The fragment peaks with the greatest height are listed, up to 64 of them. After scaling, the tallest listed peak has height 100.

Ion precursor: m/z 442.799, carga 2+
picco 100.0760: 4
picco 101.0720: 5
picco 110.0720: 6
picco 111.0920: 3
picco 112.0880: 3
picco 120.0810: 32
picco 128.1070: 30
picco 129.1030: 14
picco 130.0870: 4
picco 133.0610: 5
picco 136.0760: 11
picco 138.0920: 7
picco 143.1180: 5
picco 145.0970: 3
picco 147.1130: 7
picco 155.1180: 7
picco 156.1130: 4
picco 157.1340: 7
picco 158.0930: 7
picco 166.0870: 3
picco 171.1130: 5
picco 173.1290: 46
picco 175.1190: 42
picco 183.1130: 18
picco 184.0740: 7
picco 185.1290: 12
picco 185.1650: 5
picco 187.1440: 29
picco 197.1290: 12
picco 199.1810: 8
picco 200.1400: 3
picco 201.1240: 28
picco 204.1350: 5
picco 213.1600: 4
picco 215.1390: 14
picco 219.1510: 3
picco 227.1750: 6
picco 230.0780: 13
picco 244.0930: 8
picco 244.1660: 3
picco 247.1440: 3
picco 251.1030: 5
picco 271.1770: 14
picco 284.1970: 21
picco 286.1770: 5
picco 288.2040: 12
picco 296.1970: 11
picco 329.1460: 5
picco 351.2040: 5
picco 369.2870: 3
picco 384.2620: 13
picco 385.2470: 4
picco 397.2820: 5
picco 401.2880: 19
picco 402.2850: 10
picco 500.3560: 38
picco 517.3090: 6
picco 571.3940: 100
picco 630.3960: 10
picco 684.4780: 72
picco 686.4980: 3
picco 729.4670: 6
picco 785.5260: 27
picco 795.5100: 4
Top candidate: VTIAVLLR
Conf.: 99%
Alternatives: none in contention
PTMs: none
Molecular formula: C41H77N11O10
Backbone bonds with an ion: 7 of 7
From protein: Methylenetetrahydrofolate dehydrogenase [NAD(+)] (NCU00963, V5IRP0)
Residues: 302-309
Organism: Neurospora crassa
Order not shown by the fragments: none
Ion assignments:
picco 100.0760: 4 unknown
picco 101.0720: 5 unknown
picco 110.0720: 6 unknown
picco 111.0920: 3 unknown
picco 112.0880: 3 immonium R-17
picco 120.0810: 32 unknown
picco 128.1070: 30 unknown
picco 129.1030: 14 unknown
picco 130.0870: 4 unknown
picco 133.0610: 5 unknown
picco 136.0760: 11 unknown
picco 138.0920: 7 unknown
picco 143.1180: 5 AV-28 internal
picco 145.0970: 3 unknown
picco 147.1130: 7 unknown
picco 155.1180: 7 unknown
picco 156.1130: 4 unknown
picco 157.1340: 7 IA-28 internal
picco 158.0930: 7 y1-17
picco 166.0870: 3 unknown
picco 171.1130: 5 AV internal
picco 173.1290: 46 a2
picco 175.1190: 42 y1
picco 183.1130: 18 b2-18
picco 184.0740: 7 unknown
picco 185.1290: 12 IA internal
picco 185.1650: 5 VL-28 internal
picco 187.1440: 29 TI-28 internal
picco 197.1290: 12 TI-18 internal
picco 199.1810: 8 LL-28 internal
picco 200.1400: 3 unknown
picco 201.1240: 28 b2
picco 204.1350: 5 unknown
picco 213.1600: 4 VL internal
picco 215.1390: 14 TI internal
picco 219.1510: 3 unknown
picco 227.1750: 6 LL internal
picco 230.0780: 13 unknown
picco 244.0930: 8 unknown
picco 244.1660: 3 unknown
picco 247.1440: 3 unknown
picco 251.1030: 5 unknown
picco 271.1770: 14 y2-17
picco 284.1970: 21 IAV internal
picco 286.1770: 5 TIA internal
picco 288.2040: 12 y2
picco 296.1970: 11 b3-18
picco 329.1460: 5 unknown
picco 351.2040: 5 unknown
picco 369.2870: 3 unknown
picco 384.2620: 13 y3-17
picco 385.2470: 4 b4
picco 397.2820: 5 IAVL internal
picco 401.2880: 19 y3
picco 402.2850: 10 unknown
picco 500.3560: 38 y4
picco 517.3090: 6 unknown
picco 571.3940: 100 y5
picco 630.3960: 10 unknown
picco 684.4780: 72 y6
picco 686.4980: 3 unknown
picco 729.4670: 6 unknown
picco 785.5260: 27 y7
picco 795.5100: 4 unknown

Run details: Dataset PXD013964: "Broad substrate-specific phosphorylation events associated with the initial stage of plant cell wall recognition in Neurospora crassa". In terms of species, the sample is from Neurospora crassa. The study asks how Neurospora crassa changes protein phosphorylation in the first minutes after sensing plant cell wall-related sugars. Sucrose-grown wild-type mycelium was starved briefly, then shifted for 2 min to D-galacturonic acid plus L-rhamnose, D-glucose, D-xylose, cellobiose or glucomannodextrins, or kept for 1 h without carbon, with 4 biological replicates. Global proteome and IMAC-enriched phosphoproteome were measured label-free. Recorded for this sample: strain: FGSC 2489; genotype: wild type; medium: Vogel's salts, pre-grown on 2% sucrose; treatment: cellobiose; dose: 0.5%; time: 2 minute. The peptides come from proteins digested with trypsin. Run on Q Exactive.